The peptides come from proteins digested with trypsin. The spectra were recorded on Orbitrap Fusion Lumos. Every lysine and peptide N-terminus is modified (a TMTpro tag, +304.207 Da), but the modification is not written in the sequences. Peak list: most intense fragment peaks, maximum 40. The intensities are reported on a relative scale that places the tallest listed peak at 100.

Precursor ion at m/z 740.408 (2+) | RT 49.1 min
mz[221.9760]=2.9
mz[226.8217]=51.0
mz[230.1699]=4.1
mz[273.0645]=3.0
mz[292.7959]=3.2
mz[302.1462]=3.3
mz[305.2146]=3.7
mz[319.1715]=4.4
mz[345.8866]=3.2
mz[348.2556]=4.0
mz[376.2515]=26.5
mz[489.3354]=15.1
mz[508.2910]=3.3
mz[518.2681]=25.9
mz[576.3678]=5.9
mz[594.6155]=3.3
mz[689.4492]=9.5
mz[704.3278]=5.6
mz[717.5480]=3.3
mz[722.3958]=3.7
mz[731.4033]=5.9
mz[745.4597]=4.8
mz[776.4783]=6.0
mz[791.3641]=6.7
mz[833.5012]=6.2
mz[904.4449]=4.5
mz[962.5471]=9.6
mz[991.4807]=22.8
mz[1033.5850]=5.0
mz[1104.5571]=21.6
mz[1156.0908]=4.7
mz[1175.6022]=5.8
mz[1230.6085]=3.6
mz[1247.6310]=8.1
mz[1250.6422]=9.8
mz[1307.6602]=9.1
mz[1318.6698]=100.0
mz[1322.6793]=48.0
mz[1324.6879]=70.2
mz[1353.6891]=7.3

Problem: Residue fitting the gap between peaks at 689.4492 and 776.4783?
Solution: Taking the difference yields 87.0291, in agreement with serine (S), residue mass 87.0320.

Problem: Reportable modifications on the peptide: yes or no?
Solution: No modification to report.

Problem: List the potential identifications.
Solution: AISLSGEAQSGR - firm

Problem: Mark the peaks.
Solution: 302.1462 (y3-NH3); 305.2146 (intact tag); 319.1715 (y3); 348.2556 (a1); 376.2515 (b1); 489.3354 (b2); 518.2681 (y5); 576.3678 (b3); 689.4492 (b4); 704.3278 (y7); 731.4033 (precursor-H2O^2); 776.4783 (b5); 791.3641 (y8); 833.5012 (b6); 904.4449 (y9); 962.5471 (b7); 991.4807 (y10); 1033.5850 (b8); 1104.5571 (y11)

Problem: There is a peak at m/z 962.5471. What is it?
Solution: The peak at m/z 962.5471 is b7: the first 7 residues (AISLSGE), charge 1+.